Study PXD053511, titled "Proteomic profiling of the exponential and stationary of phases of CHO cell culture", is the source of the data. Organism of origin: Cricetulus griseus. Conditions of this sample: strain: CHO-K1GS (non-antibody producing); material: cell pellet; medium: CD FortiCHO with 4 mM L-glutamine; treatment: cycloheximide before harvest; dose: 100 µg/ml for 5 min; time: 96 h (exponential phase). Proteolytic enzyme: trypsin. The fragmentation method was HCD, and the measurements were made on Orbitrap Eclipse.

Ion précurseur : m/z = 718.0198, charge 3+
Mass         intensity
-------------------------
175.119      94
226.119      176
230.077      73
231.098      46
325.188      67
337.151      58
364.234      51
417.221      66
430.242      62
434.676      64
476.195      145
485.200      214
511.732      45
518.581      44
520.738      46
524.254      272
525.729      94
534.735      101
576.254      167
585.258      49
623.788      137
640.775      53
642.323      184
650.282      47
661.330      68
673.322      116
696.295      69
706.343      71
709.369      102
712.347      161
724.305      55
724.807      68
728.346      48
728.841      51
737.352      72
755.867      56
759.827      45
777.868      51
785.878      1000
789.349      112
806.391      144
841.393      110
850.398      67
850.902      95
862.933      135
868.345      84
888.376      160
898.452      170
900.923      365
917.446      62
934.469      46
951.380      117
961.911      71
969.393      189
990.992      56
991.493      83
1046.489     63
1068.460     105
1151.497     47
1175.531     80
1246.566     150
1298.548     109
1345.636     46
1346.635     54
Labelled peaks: 175.119 y1, 430.242 y4, 642.323 y6, 806.391 y14++, 862.933 y15++, 898.452 y16++, 990.992 y19++, 755.867 b15++, 712.347 precursor-NH3+++, 991.493 y19++ 13C
Proposed peptides:
- GNGGAAIEETNKRPDPDSAPR (very likely)
Modifications: none
Backbone bonds with an ion: 7 of 20
Species: Cricetulus griseus
Precursor neutral mass: 2151.038 Da
Order not fixed by the main ion series: G1-N2, G3-A5, E8-D15, P16-D17, S18-P20